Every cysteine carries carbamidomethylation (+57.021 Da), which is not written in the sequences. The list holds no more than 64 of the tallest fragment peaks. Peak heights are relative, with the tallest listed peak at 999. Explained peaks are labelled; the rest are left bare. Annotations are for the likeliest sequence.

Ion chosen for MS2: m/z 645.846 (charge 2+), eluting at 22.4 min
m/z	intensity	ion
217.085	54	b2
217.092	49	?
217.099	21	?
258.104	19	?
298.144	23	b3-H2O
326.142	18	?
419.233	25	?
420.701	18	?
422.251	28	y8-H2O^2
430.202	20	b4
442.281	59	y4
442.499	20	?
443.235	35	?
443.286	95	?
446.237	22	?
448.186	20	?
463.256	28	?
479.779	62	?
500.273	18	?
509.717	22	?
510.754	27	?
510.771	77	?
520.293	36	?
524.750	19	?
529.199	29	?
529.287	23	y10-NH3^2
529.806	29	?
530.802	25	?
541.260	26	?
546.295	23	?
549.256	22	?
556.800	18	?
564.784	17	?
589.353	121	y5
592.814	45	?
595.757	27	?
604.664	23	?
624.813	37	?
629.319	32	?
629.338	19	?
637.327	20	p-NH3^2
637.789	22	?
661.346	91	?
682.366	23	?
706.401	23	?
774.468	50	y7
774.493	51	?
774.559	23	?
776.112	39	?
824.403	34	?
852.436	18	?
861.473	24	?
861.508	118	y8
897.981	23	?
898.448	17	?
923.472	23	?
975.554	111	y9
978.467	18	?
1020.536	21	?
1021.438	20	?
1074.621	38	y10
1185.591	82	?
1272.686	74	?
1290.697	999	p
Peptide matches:
1. SEVNSGKFPAVR	near certain
Molecular formula: C56H91N17O18
Calculated mass: 1289.6728 Da
Intensity explained: 51%
Bonds covered: 6 of 11
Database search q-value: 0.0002
Taxon: Arabidopsis thaliana
Observed mass: 1289.677 Da
Order not shown by the fragments: S1-E2, G6-K7, P9-R12

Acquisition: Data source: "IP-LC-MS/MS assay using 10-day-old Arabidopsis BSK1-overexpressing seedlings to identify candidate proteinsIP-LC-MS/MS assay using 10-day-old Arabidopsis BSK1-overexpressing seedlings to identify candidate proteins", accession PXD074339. Material from Arabidopsis thaliana was analysed. Sample conditions: material: seedlings; time: 10 days; extract: anti-GFP immunoprecipitation. Enzyme used for proteolysis: trypsin. Fragmentation: CID; instrument: timsTOF Pro.